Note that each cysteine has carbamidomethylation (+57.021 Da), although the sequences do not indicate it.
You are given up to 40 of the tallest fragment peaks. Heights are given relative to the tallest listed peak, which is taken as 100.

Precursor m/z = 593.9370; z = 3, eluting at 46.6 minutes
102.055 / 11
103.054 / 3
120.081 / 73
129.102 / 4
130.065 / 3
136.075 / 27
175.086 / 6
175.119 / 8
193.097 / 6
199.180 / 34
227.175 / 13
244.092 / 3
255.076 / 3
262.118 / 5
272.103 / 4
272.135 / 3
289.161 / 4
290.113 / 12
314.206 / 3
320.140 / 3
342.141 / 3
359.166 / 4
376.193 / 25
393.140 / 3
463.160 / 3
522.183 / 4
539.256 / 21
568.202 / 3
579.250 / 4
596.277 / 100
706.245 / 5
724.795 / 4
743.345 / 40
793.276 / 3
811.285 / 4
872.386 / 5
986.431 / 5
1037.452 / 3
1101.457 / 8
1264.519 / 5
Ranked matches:
1. LISW(+15.99)YDNEFGYSNR - 90%
Calculated monoisotopic mass: 1778.7900 Da; Mass error: -0.5 ppm; Protein: Glyceraldehyde-3-phosphate dehydrogenase (GAPDH, P04406); Position in protein: 310-323; Species: Homo sapiens; Measured neutral mass: 1778.789 Da
Fragment annotation:
  175.12 y1
  289.16 y2
  376.19 y3
  539.26 y4
  596.28 y5
  743.35 y6
  872.39 y7
  986.43 y8
  1101.46 y9
  1264.52 y10
  227.18 b2
  314.21 b3
  1037.45 b8
  272.14 y2-NH3
  359.17 y3-NH3
  579.25 y5-NH3
  724.80 y11-H2O^2+
  199.18 a2
  244.09 internal-NE
  262.12 internal-SW(+15.99)-CO
  272.10 internal-SW(+15.99)-H2O
  290.11 internal-SW(+15.99)
  393.14 internal-YDN
  522.18 internal-YDNE
  568.20 internal-SW(+15.99)YD
  102.06 immonium E
  120.08 immonium F
  136.08 immonium Y

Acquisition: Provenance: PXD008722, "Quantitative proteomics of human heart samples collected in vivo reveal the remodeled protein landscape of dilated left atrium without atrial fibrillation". The sample under study is from Homo sapiens. Conditions of this sample: material: right atrium biopsy; clinical group: mitral valve regurgitation; fraction: 11. Proteolytic enzyme: trypsin. Instrument used: Q Exactive. Fragmentation used: HCD.